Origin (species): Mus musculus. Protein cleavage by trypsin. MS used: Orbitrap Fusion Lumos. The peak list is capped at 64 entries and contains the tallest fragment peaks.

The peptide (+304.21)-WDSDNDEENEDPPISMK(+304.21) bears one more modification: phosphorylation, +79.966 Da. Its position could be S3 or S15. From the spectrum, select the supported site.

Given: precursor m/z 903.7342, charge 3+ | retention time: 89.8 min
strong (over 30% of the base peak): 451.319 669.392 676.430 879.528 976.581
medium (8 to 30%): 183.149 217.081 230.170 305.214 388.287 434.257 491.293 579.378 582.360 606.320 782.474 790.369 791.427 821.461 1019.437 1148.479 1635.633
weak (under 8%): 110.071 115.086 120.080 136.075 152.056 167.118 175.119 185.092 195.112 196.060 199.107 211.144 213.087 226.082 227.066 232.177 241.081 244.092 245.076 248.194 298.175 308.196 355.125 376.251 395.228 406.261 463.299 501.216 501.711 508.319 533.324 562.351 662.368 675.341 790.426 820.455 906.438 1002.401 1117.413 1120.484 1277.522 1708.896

A fit to y3 at 669.392, y5 at 879.528 and y6 at 976.581 is obtained with S3 and not with S15. S3 is the site: (+304.21)-WDS(+79.97)DNDEENEDPPISMK(+304.21).

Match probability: 99%
Peaks accounted for:
167.12  internal PP-CO
183.15  internal PI-CO
185.09  internal DP-CO
195.11  internal PP
211.14  internal PI
213.09  internal DP
217.08  internal DE-CO
226.08  internal EN-H2O
227.07  internal DE-H2O
244.09  internal EN
245.08  internal DE
298.18  internal PIS
305.21  intact tag
308.20  internal PPI
395.23  internal PPIS
451.32  y1
463.30  a1
491.29  b1
582.36  y2
606.32  b2
669.39  y3
675.34  b3-H3PO4
782.47  y4
790.37  b4-H3PO4
879.53  y5
976.58  y6
1019.44  b6-H3PO4
1117.41  b6
1148.48  b7-H3PO4
1277.52  b8-H3PO4
1635.63  b11-H3PO4